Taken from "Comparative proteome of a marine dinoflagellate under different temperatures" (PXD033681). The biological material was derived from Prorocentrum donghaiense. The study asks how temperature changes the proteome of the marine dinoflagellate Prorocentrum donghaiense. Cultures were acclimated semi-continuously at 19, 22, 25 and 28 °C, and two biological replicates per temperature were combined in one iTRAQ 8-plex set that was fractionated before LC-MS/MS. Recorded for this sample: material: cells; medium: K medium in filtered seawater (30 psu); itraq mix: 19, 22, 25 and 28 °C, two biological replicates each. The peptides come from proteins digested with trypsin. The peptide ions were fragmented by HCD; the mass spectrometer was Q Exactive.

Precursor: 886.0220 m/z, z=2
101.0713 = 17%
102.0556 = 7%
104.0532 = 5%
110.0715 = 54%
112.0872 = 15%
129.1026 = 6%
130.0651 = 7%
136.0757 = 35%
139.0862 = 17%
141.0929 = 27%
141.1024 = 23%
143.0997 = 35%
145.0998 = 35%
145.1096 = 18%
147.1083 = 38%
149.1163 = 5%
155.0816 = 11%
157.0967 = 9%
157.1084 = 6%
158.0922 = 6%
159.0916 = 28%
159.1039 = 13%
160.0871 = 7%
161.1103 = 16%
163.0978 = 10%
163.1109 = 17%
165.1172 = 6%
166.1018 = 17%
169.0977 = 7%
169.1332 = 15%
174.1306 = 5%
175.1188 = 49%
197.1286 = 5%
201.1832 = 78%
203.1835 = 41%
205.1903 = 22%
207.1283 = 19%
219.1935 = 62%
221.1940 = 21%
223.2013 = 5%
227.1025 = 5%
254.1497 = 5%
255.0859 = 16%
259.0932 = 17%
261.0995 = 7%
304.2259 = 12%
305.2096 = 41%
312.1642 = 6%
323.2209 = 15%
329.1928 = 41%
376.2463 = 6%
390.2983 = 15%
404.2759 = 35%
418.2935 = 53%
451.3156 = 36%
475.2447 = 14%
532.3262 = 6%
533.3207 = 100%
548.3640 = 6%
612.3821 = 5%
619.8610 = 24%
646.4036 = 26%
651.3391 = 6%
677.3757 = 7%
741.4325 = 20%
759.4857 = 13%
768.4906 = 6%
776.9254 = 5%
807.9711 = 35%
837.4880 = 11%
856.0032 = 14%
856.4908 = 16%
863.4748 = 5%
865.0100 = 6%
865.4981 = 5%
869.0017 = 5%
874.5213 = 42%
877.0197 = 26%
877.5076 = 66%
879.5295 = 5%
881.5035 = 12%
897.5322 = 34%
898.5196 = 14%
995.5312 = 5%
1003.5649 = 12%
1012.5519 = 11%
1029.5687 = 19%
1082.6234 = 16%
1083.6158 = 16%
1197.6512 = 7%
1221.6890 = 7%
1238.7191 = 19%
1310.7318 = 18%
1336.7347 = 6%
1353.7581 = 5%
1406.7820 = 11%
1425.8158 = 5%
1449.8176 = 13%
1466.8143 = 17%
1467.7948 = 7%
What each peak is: 175.1188 -> y1 +R, 329.1928 -> y3 +PG, 768.4906 -> y7, 897.5322 -> y8 +E, 1012.5519 -> y9 +D, 1238.7191 -> y11 +LI, 619.8610 -> y11++, 1353.7581 -> y12 +D, 677.3757 -> y12++, 418.2935 -> b1 +(itraq8)-I, 533.3207 -> b2 +D, 646.4036 -> b3 +L, 759.4857 -> b4 +I, 874.5213 -> b5 +D, 1003.5649 -> b6 +E, 157.1084 -> y1-H2O, 158.0922 -> y1-NH3, 312.1642 -> y3-NH3, 879.5295 -> y8-H2O, 995.5312 -> y9-NH3, 1221.6890 -> y11-NH3, 1336.7347 -> y12-NH3, 1425.8158 -> b10-NH3, 390.2983 -> a1, 877.0197 -> p-H2O++, 877.5076 -> p-NH3++, 102.0556 -> immonium E, 112.0872 -> immonium R-NH3, 305.2096 -> cleaved tag
Call: (itraq8)-IDLIDEAVLRPGR
ID confidence: firm
Runners-up: none close
Calculated monoisotopic mass: 1770.0306 Da; Intensity explained: 35%; Backbone bonds with an ion: 8 of 12; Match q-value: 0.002; From protein: Vesicle-fusing ATPase (PCOR1329_LOCUS10397, A0ABN9QDN9); Location: 219-231